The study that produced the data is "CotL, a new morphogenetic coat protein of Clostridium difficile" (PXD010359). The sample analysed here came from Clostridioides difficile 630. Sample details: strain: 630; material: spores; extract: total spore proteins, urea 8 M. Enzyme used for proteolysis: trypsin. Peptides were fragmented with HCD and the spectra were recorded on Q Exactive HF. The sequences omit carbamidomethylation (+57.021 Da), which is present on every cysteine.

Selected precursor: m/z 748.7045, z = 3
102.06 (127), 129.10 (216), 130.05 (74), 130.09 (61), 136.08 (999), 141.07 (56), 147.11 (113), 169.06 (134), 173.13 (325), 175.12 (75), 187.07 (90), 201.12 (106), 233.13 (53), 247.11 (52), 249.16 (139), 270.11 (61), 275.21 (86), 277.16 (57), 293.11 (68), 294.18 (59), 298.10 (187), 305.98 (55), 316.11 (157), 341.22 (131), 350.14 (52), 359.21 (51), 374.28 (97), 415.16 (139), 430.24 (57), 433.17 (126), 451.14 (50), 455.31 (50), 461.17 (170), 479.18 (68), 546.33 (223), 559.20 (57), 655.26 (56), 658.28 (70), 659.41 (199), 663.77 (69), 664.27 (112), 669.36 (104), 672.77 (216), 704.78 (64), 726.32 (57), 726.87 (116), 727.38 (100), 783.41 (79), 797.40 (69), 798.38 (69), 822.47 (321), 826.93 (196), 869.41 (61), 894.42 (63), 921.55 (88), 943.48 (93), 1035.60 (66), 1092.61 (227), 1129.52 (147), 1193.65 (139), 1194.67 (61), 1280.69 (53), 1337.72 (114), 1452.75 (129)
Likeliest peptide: EGEYISIDGSTGNVYLGDVKK (prob. 0.99)
PTMs: none
Formula: C98H154N24O36
Calculated mass: 2243.0958 Da
Share of listed intensity explained: 68%
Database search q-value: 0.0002
Measured neutral mass: 2243.092 Da
Explained peaks:
102.06 127 a1
129.10 216 y1-H2O
130.05 74 unassigned
130.09 61 y1-NH3
136.08 999 imm. Y
141.07 56 unassigned
147.11 113 y1
169.06 134 b2-H2O
173.13 325 internal IS-CO
175.12 75 unassigned
187.07 90 b2
201.12 106 internal IS
233.13 53 unassigned
247.11 52 unassigned
249.16 139 internal YI-CO
270.11 61 unassigned
275.21 86 y2
277.16 57 internal YI
293.11 68 internal EY
294.18 59 unassigned
298.10 187 b3-H2O
305.98 55 unassigned
316.11 157 b3
341.22 131 unassigned
350.14 52 internal GEY
359.21 51 unassigned
374.28 97 y3
415.16 139 unassigned
430.24 57 unassigned
433.17 126 unassigned
451.14 50 unassigned
455.31 50 unassigned
461.17 170 b4-H2O
479.18 68 b4
546.33 223 y5
559.20 57 unassigned
655.26 56 unassigned
658.28 70 unassigned
659.41 199 y6
663.77 69 unassigned
664.27 112 unassigned
669.36 104 y13++
672.77 216 unassigned
704.78 64 unassigned
726.32 57 unassigned
726.87 116 y14++
727.38 100 unassigned
783.41 79 y15++
797.40 69 unassigned
798.38 69 unassigned
822.47 321 y7
826.93 196 y16++
869.41 61 unassigned
894.42 63 unassigned
921.55 88 y8
943.48 93 unassigned
1035.60 66 y9
1092.61 227 y10
1129.52 147 unassigned
1193.65 139 y11
1194.67 61 unassigned
1280.69 53 y12
1337.72 114 y13
1452.75 129 y14